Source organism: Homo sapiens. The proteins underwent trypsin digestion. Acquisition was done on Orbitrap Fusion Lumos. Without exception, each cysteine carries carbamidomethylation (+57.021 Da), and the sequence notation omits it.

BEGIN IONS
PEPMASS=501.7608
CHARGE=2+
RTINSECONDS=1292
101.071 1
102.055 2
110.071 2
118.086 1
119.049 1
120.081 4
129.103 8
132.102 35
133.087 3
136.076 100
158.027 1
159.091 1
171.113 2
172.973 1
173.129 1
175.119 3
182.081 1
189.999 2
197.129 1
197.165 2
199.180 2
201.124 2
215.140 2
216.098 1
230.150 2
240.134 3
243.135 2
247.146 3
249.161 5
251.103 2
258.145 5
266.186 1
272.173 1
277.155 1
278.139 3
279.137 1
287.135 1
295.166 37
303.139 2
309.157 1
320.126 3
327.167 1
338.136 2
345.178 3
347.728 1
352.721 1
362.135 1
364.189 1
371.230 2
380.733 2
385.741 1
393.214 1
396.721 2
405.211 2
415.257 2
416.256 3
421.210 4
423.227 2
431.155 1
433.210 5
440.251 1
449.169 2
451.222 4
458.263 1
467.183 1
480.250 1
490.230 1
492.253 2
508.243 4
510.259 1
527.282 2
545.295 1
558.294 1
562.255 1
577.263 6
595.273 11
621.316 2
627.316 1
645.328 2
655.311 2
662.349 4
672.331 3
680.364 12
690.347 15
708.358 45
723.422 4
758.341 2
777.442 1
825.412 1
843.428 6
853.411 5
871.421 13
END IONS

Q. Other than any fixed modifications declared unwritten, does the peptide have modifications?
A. None to report.

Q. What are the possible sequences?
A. KESYSIYI
Est. probability: 0.99
Also possible: none

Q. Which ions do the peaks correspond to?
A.
mz,ion
102.055,imm(E)
132.102,y1
136.076,imm(Y)
173.129,int(SI-CO)
201.124,int(SI)
230.150,a2
240.134,b2-H2O
251.103,int(SY)
258.145,b2
277.155,y2-H2O
295.166,y2
320.126,int(SYS-H2O)
327.167,b3-H2O
338.136,int(SYS)
345.178,b3
364.189,int(YSI)
451.222,int(SYSI)
480.250,a4
490.230,b4-H2O
508.243,b4
577.263,b5-H2O
595.273,b5
680.364,a6
690.347,b6-H2O
708.358,b6
843.428,a7
853.411,b7-H2O
871.421,b7

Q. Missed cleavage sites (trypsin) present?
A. 1 missed, following K1.

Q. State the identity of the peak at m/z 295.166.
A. The ion y2 gives the peak at m/z 295.166; it corresponds to the last 2 residues (YI), charge 1+.

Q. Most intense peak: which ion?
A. That's imm(Y) at m/z 136.076, in other words the immonium ion of tyrosine.

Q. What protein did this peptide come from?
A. Histone H2B type 1-A (H2BC1, Q96A08), residues 36 to 43.